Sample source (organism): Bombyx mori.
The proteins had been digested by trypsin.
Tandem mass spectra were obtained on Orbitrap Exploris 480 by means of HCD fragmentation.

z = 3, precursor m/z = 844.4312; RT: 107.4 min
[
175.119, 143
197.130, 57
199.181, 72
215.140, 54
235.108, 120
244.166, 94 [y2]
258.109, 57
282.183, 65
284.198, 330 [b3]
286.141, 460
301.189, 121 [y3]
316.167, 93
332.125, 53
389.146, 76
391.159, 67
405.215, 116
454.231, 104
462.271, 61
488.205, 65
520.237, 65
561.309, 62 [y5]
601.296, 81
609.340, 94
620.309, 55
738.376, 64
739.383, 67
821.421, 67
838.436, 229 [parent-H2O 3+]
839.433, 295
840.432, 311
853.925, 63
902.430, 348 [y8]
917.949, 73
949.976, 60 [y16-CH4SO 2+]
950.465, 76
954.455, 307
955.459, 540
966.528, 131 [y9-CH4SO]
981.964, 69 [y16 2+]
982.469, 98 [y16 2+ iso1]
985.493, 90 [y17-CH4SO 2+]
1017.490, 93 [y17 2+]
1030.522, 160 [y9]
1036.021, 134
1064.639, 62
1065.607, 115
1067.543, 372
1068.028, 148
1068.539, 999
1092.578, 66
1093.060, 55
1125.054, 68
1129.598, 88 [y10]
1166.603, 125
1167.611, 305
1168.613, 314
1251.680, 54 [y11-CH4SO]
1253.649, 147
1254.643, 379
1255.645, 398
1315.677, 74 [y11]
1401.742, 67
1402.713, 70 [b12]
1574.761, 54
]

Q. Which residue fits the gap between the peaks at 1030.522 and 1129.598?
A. Gap: 99.076 | Match: valine (V) | Residue mass: 99.068

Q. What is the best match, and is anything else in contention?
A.
  LGILTAEQFDQWVKPEDM(ox)LGPK (confidence 0.99)
Likely co-fragmented peptide: LGDFSVIDTEFSSIR (2+, m/z 843.42): y1 175.119, b3 286.141, y4 462.271, y5 609.340, y6 738.376, y7 839.433, y8 954.455, y9 1067.543, y10 1166.603, y11 1253.649